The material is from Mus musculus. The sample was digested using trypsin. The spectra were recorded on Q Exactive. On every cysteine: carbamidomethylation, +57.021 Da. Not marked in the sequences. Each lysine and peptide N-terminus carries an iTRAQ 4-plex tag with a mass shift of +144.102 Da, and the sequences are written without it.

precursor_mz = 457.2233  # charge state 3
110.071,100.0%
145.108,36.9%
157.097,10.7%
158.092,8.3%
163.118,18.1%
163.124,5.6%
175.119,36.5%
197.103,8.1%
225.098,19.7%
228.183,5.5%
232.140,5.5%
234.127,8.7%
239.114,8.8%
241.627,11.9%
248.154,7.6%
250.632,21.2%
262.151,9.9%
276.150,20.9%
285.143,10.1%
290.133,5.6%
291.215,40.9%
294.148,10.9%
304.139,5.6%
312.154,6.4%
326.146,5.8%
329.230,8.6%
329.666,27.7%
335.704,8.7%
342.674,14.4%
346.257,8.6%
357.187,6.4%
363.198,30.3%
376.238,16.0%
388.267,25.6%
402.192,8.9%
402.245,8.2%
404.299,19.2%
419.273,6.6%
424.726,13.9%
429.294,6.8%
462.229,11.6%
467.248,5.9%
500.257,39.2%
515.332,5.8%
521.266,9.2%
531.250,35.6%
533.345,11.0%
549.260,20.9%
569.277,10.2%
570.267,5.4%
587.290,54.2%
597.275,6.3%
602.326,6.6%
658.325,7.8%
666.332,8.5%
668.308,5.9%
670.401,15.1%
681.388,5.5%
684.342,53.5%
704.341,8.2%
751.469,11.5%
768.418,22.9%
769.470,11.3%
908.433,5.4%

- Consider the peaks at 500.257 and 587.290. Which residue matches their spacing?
  The distance between the peaks is 87.033, which fits the residue mass of serine (S), 87.032.

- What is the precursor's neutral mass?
  Taking the proton mass 1.00728 off the m/z and then multiplying by 3 gives 1368.648 Da.

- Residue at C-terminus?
  R, arginine.

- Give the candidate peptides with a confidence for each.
  - MWSHPSHTSR (0.99)

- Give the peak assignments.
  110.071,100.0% [imm. H]
145.108,36.9% [whole tag]
157.097,10.7% [?]
158.092,8.3% [y1-NH3]
163.118,18.1% [?]
163.124,5.6% [?]
175.119,36.5% [y1]
197.103,8.1% [int(SH-CO)]
225.098,19.7% [int(SH)]
228.183,5.5% [?]
232.140,5.5% [?]
234.127,8.7% [?]
239.114,8.8% [int(HT)]
241.627,11.9% [y4-H2O(2+)]
248.154,7.6% [a1]
250.632,21.2% [y4(2+)]
262.151,9.9% [y2]
276.150,20.9% [b1]
285.143,10.1% [y5-H2O(2+)]
290.133,5.6% [?]
291.215,40.9% [?]
294.148,10.9% [y5(2+)]
304.139,5.6% [?]
312.154,6.4% [?]
326.146,5.8% [int(SHT)]
329.230,8.6% [?]
329.666,27.7% [?]
335.704,8.7% [?]
342.674,14.4% [y6(2+)]
346.257,8.6% [?]
357.187,6.4% [?]
363.198,30.3% [y3]
376.238,16.0% [?]
388.267,25.6% [?]
402.192,8.9% [?]
402.245,8.2% [?]
404.299,19.2% [?]
419.273,6.6% [?]
424.726,13.9% [?]
429.294,6.8% [?]
462.229,11.6% [b2]
467.248,5.9% [?]
500.257,39.2% [y4]
515.332,5.8% [?]
521.266,9.2% [a3]
531.250,35.6% [b3-H2O]
533.345,11.0% [?]
549.260,20.9% [b3]
569.277,10.2% [y5-H2O]
570.267,5.4% [y5-NH3]
587.290,54.2% [y5]
597.275,6.3% [?]
602.326,6.6% [?]
658.325,7.8% [?]
666.332,8.5% [y6-H2O]
668.308,5.9% [b4-H2O]
670.401,15.1% [?]
681.388,5.5% [?]
684.342,53.5% [y6]
704.341,8.2% [?]
751.469,11.5% [?]
768.418,22.9% [?]
769.470,11.3% [?]
908.433,5.4% [y8]

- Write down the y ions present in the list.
  y1, y2, y3, y4, y5, y6 and y8.

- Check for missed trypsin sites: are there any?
  No site was missed.

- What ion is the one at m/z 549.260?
  The peak at m/z 549.260 is b3: the first 3 residues (MWS), charge 1+.

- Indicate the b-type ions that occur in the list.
  b1, b2 and b3.